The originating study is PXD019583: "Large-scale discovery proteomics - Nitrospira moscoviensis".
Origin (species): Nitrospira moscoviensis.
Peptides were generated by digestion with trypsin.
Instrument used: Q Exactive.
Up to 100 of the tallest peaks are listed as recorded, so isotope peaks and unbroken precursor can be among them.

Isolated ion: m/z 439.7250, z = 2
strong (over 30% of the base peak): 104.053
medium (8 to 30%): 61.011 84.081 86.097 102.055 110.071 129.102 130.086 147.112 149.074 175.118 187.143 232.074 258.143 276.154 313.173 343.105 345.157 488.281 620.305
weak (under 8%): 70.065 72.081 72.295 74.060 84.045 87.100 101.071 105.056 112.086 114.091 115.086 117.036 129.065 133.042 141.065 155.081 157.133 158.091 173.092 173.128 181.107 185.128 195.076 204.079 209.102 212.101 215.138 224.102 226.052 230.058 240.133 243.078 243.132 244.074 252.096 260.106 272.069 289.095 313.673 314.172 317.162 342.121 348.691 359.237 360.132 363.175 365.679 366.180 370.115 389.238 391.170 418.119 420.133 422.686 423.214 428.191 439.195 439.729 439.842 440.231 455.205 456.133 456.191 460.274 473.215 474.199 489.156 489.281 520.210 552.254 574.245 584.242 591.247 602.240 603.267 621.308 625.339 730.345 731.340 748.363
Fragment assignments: 175.118: y1, 359.237: y3, 488.281: y4, 625.339: y5, 313.173: y5^2, 348.691: y6^2, 391.170: b4, 520.210: b5, 591.247: b6, 158.091: y1-NH3, 252.096: b5-NH3^2, 84.045: a1, 155.081: a2, 363.175: a4, 86.097: L/I immonium, 101.071: Q immonium, 102.055: E immonium, 110.071: H immonium, 112.086: R-NH3 immonium, 87.100: L/I immonium M+1, 313.673: y5^2 M+1, 314.172: y5^2 M+2, 489.281: y4 M+1
Putative IDs: {"[Gln->pyro-Glu]-QAAHEALR": "99%"}
Modifications: cyclisation to pyroglutamate on the N-terminus
Mass error: -5.9 ppm
Matched intensity: 21%
Bond coverage: 6 of 7
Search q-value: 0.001
Protein: Putative Histidine kinase family (NITMOv2_2701, A0A0K2GER9)
Measured neutral mass: 877.435 Da